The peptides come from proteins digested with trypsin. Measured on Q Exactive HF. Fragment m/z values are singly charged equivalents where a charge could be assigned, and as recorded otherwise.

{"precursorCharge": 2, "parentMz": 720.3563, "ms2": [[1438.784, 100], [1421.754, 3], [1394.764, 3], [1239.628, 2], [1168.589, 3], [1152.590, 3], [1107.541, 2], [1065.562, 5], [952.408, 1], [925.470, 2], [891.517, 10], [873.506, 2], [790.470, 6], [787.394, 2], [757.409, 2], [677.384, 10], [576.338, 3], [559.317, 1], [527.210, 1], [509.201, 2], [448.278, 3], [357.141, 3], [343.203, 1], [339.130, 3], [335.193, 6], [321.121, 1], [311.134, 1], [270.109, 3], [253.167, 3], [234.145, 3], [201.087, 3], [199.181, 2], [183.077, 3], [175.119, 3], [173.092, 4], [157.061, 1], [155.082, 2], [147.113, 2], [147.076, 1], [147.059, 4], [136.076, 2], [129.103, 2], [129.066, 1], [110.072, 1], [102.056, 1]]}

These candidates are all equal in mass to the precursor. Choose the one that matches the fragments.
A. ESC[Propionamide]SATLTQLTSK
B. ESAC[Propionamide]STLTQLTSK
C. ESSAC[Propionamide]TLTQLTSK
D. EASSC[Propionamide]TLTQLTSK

Answer: D

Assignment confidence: fairly confident, 90%
Annotated peaks:
* 102.056 = a(1)
* 129.103 = y(1)-18
* 147.113 = y(1)
* 173.092 = a(2)
* 183.077 = b(2)-18
* 201.087 = b(2)
* 234.145 = y(2)
* 270.109 = b(3)-18
* 335.193 = y(3)
* 357.141 = b(4)-18
* 448.278 = y(4)
* 576.338 = y(5)
* 677.384 = y(6)
* 790.470 = y(7)
* 873.506 = y(8)-18
* 891.517 = y(8)
* 1065.562 = y(9)
* 1152.590 = y(10)
* 1239.628 = y(11)